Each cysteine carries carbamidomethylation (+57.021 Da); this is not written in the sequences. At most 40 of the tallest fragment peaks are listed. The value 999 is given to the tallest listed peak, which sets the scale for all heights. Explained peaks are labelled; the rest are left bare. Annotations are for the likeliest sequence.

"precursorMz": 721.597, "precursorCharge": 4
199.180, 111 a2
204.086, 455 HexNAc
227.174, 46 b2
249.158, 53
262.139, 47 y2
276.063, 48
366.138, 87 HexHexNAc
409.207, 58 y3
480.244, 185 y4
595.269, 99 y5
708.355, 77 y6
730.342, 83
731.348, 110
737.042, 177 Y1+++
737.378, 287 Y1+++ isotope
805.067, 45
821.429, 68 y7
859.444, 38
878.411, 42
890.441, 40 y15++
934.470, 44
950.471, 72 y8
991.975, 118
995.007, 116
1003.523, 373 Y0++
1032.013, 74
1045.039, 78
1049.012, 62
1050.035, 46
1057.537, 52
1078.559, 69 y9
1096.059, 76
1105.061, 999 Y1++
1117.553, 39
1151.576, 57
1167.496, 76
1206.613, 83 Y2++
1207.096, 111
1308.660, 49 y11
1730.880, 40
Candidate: LIDNNKTEKEILDAFDK, glycosylated (about 876 Da of glycan, composition uncertain), taking the precursor as the M+1 isotope peak
Estimated confidence: high, 90%
Measured neutral mass: 2882.359 Da

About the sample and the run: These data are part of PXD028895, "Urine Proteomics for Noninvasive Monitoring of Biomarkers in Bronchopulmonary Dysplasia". The sample was sourced from Homo sapiens. Conditions of this sample: material: urine; time: within 72 hours of birth; extract: MStern Blotting tryptic digest. Peptides were generated by digestion with trypsin. Instrument: Q Exactive; fragmentation: HCD.